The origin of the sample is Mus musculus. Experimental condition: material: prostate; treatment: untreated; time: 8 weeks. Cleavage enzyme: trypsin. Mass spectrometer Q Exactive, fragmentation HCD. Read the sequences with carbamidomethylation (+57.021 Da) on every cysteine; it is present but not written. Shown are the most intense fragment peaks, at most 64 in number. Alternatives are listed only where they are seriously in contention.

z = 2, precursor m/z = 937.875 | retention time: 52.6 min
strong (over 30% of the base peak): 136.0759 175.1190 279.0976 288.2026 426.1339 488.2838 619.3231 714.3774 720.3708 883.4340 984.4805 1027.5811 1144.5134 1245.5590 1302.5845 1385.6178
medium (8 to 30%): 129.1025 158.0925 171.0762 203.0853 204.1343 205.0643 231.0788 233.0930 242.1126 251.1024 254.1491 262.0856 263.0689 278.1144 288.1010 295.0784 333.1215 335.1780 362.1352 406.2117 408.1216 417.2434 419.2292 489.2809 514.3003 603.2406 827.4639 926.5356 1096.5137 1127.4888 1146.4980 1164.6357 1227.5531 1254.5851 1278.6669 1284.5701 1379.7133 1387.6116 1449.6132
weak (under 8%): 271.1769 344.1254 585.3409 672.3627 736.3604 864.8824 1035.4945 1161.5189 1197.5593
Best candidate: YDM(+15.99)M(+15.99)GTCTYTMAELR
Conf.: high
Also possible: -
Monoisotopic mass: 1873.7355 Da
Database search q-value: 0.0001
Taxon: Mus musculus
Neutral mass: 1873.735 Da
Order taken from the database: Y1-D2
Peak labels:
1144.51 → y9
1302.58 → y11
288.20 → y2
720.37 → y6
175.12 → y1
883.43 → y7
984.48 → y8
488.28 → y4
426.13 → b3
136.08 → imm Y
1385.62 → y12-CH4SO
1245.56 → y10
619.32 → y5
279.10 → b2
417.24 → y3
362.14 → b3-CH4SO
262.09 → TC internal
1284.57 → y11-H2O
263.07 → DM(+15.99) internal
203.09 → MA internal
295.08 → M(+15.99)M(+15.99) internal
251.10 → a2
158.09 → y1-NH3
408.12 → b3-H2O
233.09 → TM internal
1449.61 → y12
205.06 → M(+15.99)G internal
1127.49 → y9-NH3
1227.55 → y10-H2O
271.18 → y2-NH3